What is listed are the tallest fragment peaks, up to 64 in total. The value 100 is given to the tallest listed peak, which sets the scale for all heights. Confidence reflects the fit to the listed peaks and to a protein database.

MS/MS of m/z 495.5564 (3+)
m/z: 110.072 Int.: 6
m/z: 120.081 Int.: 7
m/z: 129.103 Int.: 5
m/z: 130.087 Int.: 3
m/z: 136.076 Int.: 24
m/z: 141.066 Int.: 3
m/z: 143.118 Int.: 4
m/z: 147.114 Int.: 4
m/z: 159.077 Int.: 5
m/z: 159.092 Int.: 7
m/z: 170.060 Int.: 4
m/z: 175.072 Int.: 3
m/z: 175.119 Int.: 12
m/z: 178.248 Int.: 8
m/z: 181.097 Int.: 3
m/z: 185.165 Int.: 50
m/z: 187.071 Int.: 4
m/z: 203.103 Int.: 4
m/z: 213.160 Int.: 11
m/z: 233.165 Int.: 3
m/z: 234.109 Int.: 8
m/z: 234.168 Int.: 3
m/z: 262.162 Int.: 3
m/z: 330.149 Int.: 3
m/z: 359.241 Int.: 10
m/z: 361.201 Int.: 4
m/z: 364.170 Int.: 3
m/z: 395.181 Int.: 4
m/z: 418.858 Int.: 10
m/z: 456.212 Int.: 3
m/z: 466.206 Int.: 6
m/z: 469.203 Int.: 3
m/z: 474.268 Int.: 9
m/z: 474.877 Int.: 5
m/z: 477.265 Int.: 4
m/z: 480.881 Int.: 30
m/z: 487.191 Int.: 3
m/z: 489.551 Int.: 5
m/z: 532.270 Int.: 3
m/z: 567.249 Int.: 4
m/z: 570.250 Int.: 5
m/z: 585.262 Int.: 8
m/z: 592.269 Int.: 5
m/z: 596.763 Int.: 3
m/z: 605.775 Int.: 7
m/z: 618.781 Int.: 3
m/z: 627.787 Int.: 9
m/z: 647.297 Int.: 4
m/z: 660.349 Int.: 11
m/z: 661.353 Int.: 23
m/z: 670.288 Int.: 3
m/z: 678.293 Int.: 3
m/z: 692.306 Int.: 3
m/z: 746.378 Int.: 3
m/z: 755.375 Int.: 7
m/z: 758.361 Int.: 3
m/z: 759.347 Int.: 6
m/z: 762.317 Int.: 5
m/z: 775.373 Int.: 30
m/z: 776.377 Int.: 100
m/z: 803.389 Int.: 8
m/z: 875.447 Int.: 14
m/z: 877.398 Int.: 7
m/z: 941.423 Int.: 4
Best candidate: TEAPIVGTGMEWR plus a calcium ion in place of two protons (+37.947 Da), site not determined
How sure: tentative, 40%
Could also be: -
Observed mass: 1483.647 Da
Interpreted peaks:
mz,ion
175.12,y1
418.86,y11+++
627.79,y11++
159.09,imm. W
592.27,y10++
489.55,prec-H2O+++
395.18,y10+++
203.10,a2
361.20,y2
692.31,y12++
618.78,y11-H2O++

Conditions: In terms of species, the sample is from Moorella thermoacetica ATCC 39073. Sample conditions: strain: ATCC 39073. The peptides come from proteins digested with trypsin. Peptides were fragmented with HCD and the spectra were recorded on Orbitrap Fusion Lumos.